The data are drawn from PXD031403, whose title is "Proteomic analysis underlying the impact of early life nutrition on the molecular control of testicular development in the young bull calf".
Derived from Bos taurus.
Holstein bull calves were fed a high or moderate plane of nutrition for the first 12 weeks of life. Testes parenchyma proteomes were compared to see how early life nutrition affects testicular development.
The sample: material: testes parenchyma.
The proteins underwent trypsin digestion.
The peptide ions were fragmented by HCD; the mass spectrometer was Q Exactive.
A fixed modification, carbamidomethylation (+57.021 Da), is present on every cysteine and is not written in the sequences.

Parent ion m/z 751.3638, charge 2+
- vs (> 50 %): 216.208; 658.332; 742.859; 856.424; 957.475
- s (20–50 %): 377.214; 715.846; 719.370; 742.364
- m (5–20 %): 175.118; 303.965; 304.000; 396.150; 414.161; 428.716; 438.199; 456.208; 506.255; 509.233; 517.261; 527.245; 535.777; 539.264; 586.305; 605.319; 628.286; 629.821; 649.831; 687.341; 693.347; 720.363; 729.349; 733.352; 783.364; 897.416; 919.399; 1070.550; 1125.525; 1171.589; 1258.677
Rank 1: ADGSTITHNVETTR
Assignment confidence: moderate
Peaks accounted for: y1 (175.118), y3 (377.214), b5-18 (414.161), y7^2 (428.716), y4 (506.255), b6-18 (527.245), y9^2 (535.777), y10^2 (586.305), y5 (605.319), b7-18 (628.286), y11^2 (629.821), y12^2 (658.332), y13^2 (715.846), y6 (719.370), p-18^2 (742.364), p-17^2 (742.859), b8 (783.364), y7 (856.424), b9 (897.416), y8 (957.475), y9 (1070.550), b11 (1125.525), y10 (1171.589)